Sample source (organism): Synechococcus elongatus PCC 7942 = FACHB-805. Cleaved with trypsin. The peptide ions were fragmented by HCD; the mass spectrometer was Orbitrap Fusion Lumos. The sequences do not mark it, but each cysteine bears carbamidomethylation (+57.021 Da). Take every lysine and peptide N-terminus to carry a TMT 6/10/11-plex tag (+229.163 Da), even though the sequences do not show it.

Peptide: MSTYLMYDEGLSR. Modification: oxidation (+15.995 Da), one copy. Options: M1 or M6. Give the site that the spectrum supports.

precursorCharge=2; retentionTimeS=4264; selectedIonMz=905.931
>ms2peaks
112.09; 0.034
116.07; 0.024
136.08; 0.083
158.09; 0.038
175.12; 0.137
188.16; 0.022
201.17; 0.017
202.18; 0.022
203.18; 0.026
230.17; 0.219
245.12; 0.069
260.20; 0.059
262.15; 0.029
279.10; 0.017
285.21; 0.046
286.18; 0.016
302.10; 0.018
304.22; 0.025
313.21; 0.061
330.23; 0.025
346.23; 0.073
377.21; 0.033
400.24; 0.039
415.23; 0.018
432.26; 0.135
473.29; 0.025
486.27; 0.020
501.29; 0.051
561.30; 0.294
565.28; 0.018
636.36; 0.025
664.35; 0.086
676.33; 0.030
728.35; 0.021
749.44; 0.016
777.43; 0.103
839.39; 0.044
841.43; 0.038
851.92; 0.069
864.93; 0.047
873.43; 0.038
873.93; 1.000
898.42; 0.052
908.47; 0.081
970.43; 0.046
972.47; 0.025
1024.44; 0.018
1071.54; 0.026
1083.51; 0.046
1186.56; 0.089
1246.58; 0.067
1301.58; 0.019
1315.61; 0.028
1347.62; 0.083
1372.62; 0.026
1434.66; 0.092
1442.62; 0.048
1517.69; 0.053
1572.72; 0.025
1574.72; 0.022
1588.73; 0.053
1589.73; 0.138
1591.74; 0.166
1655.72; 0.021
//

With the modification at M1, the peptide reads M[Oxidation]STYLMYDEGLSR. Judged by y10 at 1246.58, y11 at 1347.62 and y12 at 1434.66, the fit is to M1 and not to M6.

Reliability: 99%
Fragment assignments: prec-CH4SO++ (873.93), y5 (561.30), whole tag (230.17), y1 (175.12), y4 (432.26), b5-CH4SO (777.43), y12 (1434.66), b8-CH4SO (1186.56), b4-CH4SO (664.35), imm(Y) (136.08), y11 (1347.62), b6-CH4SO (908.47), y2-NH3 (245.12), y10 (1246.58), b3-CH4SO (501.29), y8 (970.43), y9 (1083.51), y7 (839.39), b2-CH4SO (400.24), y1-NH3 (158.09), b5 (841.43), imm(R-NH3) (112.09), b1 (377.21), y6 (676.33), y2 (262.15), b9-CH4SO (1315.61), b10-CH4SO (1372.62), b7-CH4SO (1071.54), b6 (972.47), b4 (728.35), b3 (565.28), internal-DEG (302.10), y4-NH3 (415.23)